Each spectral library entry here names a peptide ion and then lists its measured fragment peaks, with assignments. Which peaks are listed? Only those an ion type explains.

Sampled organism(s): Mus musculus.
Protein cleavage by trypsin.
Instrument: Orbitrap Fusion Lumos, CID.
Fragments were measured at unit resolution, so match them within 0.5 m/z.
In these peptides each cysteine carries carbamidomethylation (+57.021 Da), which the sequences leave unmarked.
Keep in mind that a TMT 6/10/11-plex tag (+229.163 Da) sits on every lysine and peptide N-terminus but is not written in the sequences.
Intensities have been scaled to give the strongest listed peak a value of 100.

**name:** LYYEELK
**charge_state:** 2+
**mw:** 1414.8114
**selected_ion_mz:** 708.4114
Mass | Relative | Ion
----- | ----- | -----
315.13 | 23.7 | a_1
343.26 | 64.3 | b_1
376.14 | 26.9 | y_1
471.25 | 27.5 | y_2-H2O
472.22 | 50.9 | y_2-NH3
478.24 | 7.3 | a_2
489.24 | 43.4 | y_2
506.20 | 42.1 | b_2
600.22 | 5.9 | y_3-H2O
618.30 | 41.8 | y_3
641.32 | 12.1 | a_3
669.29 | 29.9 | b_3
670.43 | 6.1 | b_3+i
699.50 | 31.0 | precursor-H2O^2
729.31 | 5.5 | y_4-H2O
747.48 | 36.0 | y_4
798.34 | 36.1 | b_4
799.41 | 5.8 | b_4+i
910.43 | 69.6 | y_5
927.30 | 56.9 | b_5
928.40 | 7.5 | b_5+i
1040.42 | 26.3 | b_6
1073.45 | 100.0 | y_6
END
Confidence: high

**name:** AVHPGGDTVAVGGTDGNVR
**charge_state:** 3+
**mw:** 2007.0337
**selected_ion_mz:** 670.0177
Mass | Relative | Ion
----- | ----- | -----
400.16 | 3.3 | b_2
432.25 | 11.7 | b_7^2
445.10 | 8.9 | y_4
482.77 | 16.0 | b_8^2
509.30 | 9.4 | a_3
532.36 | 27.6 | b_9^2
537.35 | 34.9 | b_3
558.83 | 5.1 | b_10-H2O^2
560.14 | 4.5 | y_5
567.88 | 100.0 | b_10^2
617.40 | 85.3 | b_11^2
636.86 | 2.5 | b_12-H2O^2
645.90 | 38.1 | b_12^2
661.10 | 7.9 | y_6
664.07 | 2.1 | precursor-H2O^3
718.29 | 22.4 | y_7
719.36 | 3.3 | y_7+i
725.12 | 3.0 | b_14^2
736.40 | 33.1 | y_16^2
757.29 | 2.2 | y_8-H2O
775.29 | 64.1 | y_8
776.40 | 11.2 | y_8+i
782.44 | 9.4 | b_15^2
874.38 | 25.4 | y_9
875.44 | 3.8 | y_9+i
917.48 | 5.2 | b_18^2
945.28 | 32.1 | y_10
946.32 | 11.8 | y_10+i
END
Confidence: high

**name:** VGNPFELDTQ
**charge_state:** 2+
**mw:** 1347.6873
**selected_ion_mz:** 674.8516
Mass | Relative | Ion
----- | ----- | -----
248.00 | 4.1 | y_2
345.06 | 3.7 | y_3-H2O
363.07 | 5.2 | y_3
458.15 | 4.4 | y_4-H2O
476.17 | 5.3 | y_4
500.14 | 7.5 | b_3
587.34 | 2.9 | y_5-H2O
605.22 | 6.5 | y_5
665.87 | 100.0 | precursor-H2O^2
744.45 | 8.3 | b_5
849.30 | 4.4 | y_7
873.52 | 16.8 | b_6
986.51 | 22.0 | b_7
1101.40 | 13.3 | b_8
1102.49 | 1.8 | b_8+i
1202.41 | 15.9 | b_9
1203.60 | 1.6 | b_9+i
END
Confidence: high